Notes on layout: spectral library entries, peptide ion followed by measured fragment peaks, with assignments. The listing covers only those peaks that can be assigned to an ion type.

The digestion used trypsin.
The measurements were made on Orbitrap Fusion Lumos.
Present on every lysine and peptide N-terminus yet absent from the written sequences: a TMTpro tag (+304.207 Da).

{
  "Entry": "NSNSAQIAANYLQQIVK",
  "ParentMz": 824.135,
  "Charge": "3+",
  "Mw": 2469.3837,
  "masses": [214.155, 242.150, 257.124, 277.155, 305.215, 349.151, 370.209, 419.257, 420.186, 451.320, 533.271, 550.387, 620.332, 663.472, 689.351, 707.363, 774.504, 778.400, 791.528, 878.465, 902.568, 906.458, 919.589, 1019.542, 1032.681, 1090.581, 1161.613, 1195.734, 1275.663, 1438.721],
  "heights": [32, 73, 96, 35, 47, 65, 113, 69, 56, 769, 55, 999, 100, 416, 69, 163, 112, 255, 176, 35, 92, 609, 116, 291, 53, 221, 117, 35, 82, 43],
  "annotation": ["QI-CO internal", "QI internal", "QQ internal", "YL internal", "cleaved tag", "ANY internal", "LQQ internal", "b1", "AANY internal", "y1", "YLQQ internal", "y2", "b3", "y3", "b4-H2O", "b4", "y4-NH3", "b5", "y4", "a6", "y5-NH3", "b6", "y5", "b7", "y6", "b8", "b9", "y7", "b10", "b11"]
}
Certainty: high, 99%

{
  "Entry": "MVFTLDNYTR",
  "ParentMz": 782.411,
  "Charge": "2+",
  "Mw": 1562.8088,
  "masses": [175.119, 259.140, 276.166, 305.214, 408.259, 422.201, 436.255, 439.229, 477.234, 507.327, 535.323, 536.248, 553.272, 651.276, 668.299, 682.392, 765.428, 773.411, 882.430, 896.524, 1011.549, 1029.500, 1125.588, 1128.568, 1288.655],
  "heights": [141, 51, 31, 138, 77, 19, 261, 40, 20, 38, 214, 80, 999, 30, 62, 158, 34, 57, 78, 48, 237, 164, 99, 197, 25],
  "annotation": ["y1", "y2-NH3", "y2", "cleaved tag", "a1", "y3-NH3", "b1", "y3", "FTLD internal", "a2", "b2", "y4-NH3", "y4", "y5-NH3", "y5", "b3", "b4-H2O", "precursor-H2O 2+", "y7", "b5", "b6", "y8", "b7", "y9", "b8"]
}
Certainty: high, 99%

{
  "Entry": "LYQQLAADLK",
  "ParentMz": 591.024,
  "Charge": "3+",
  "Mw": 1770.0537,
  "masses": [136.076, 257.125, 305.214, 418.298, 451.319, 564.403, 581.360, 679.430, 709.418, 750.465, 809.486, 821.504, 837.475, 1207.664],
  "heights": [205, 50, 96, 287, 999, 282, 340, 144, 268, 204, 49, 138, 281, 40],
  "annotation": ["immonium Y", "QQ internal", "cleaved tag", "b1", "y1", "y2", "b2", "y3", "b3", "y4", "a4", "y5", "b4", "b8"]
}
Certainty: high, 99%

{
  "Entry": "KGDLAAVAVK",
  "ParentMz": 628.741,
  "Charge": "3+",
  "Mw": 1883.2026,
  "masses": [305.214, 369.261, 451.319, 455.285, 511.828, 547.346, 550.387, 582.864, 621.424, 632.398, 667.917, 717.452, 720.492, 791.531, 862.559, 909.565, 975.650, 1093.687, 1147.693, 1164.722, 1263.789, 1334.830, 1433.894],
  "heights": [115, 78, 652, 888, 274, 705, 433, 999, 630, 571, 588, 143, 288, 225, 187, 106, 176, 81, 70, 115, 139, 113, 56],
  "annotation": ["cleaved tag", "b1 2+", "y1", "b3 2+", "b4 2+", "b5 2+", "y2", "b6 2+", "y3", "b7 2+", "b8 2+", "b9 2+", "y4", "y5", "y6", "b3", "y7", "b5", "y9", "b6", "b7", "b8", "b9"]
}
Certainty: high, 99%

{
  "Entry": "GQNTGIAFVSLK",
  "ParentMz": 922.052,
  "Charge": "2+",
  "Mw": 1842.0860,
  "masses": [305.214, 362.235, 451.319, 490.293, 564.402, 604.337, 651.435, 705.383, 750.504, 762.405, 847.494, 875.489, 897.564, 946.523, 947.529, 968.604, 1093.588, 1094.595, 1138.716, 1192.653, 1193.663, 1261.675, 1279.686, 1280.699, 1375.766],
  "heights": [381, 300, 975, 285, 418, 371, 999, 252, 275, 482, 312, 769, 350, 466, 520, 412, 504, 619, 117, 478, 667, 164, 205, 229, 149],
  "annotation": ["cleaved tag", "b1", "y1", "b2", "y2", "b3", "y3", "b4", "y4", "b5", "a6", "b6", "y5", "b7", "b7 iso1", "y6", "b8", "b8 iso1", "y8", "b9", "b9 iso1", "b10-H2O", "b10", "b10 iso1", "b11-NH3"]
}
Certainty: high, 99%